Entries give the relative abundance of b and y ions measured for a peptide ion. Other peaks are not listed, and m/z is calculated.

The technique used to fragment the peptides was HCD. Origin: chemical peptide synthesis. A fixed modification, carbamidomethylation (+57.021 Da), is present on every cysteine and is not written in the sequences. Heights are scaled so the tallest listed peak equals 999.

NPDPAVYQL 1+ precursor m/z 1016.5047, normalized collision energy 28
212.103 = 240 b2
260.160 = 70 y2
327.130 = 160 b3
423.224 = 160 y3
424.183 = 100 b4
495.220 = 490 b5
522.292 = 40 y4
594.288 = 999 b6
690.382 = 829 y6
757.352 = 440 b7
805.409 = 40 y7
885.410 = 290 b8
902.462 = 180 y8

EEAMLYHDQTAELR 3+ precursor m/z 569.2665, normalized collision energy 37
175.119 = 250 y1
259.092 = 140 b2
288.203 = 619 y2
330.130 = 30 b3
417.246 = 70 y3
485.241 = 959 y8++
488.283 = 160 y4
566.773 = 230 y9++
589.330 = 270 y5
623.315 = 170 y10++
688.835 = 80 y11++
717.389 = 470 y6
724.354 = 50 y12++
832.416 = 999 y7
969.475 = 430 y8
1132.538 = 150 y9
1245.622 = 40 y10

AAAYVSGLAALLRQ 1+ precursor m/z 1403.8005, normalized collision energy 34
143.081 = 90 b2
147.076 = 50 y1
214.119 = 270 b3
303.178 = 170 y2
377.182 = 500 b4
416.262 = 130 y3
476.250 = 310 b5
529.346 = 170 y4
563.282 = 210 b6
600.383 = 210 y5
620.304 = 370 b7
671.420 = 190 y6
733.388 = 609 b8
784.504 = 100 y7
804.425 = 609 b9
841.525 = 240 y8
875.462 = 569 b10
928.557 = 120 y9
988.546 = 180 b11
1027.626 = 90 y10
1101.630 = 100 b12
1190.689 = 70 y11
1257.731 = 999 b13
1261.726 = 80 y12

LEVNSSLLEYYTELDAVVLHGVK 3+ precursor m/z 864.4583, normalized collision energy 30
147.113 = 50 y1
243.134 = 999 b2
303.203 = 130 y3
342.202 = 130 b3
440.262 = 180 y4
456.245 = 50 b4
469.277 = 10 y9++
525.819 = 30 y10++
543.277 = 40 b5
553.346 = 190 y5
630.309 = 30 b6
640.864 = 50 y12++
652.414 = 230 y6
722.396 = 60 y13++
743.393 = 70 b7
751.482 = 120 y7
803.927 = 100 y14++
822.520 = 190 y8
868.449 = 130 y15++
924.991 = 150 y16++
937.547 = 310 y9
981.533 = 80 y17++
985.520 = 40 b9
1025.049 = 90 y18++
1050.631 = 220 y10
1068.565 = 80 y19++
1125.586 = 100 y20++
1148.583 = 30 b10
1175.120 = 110 y21++
1179.673 = 160 y11
1239.642 = 10 y22++
1280.721 = 280 y12
1443.784 = 170 y13
1606.848 = 120 y14
1735.890 = 60 y15
1848.974 = 30 y16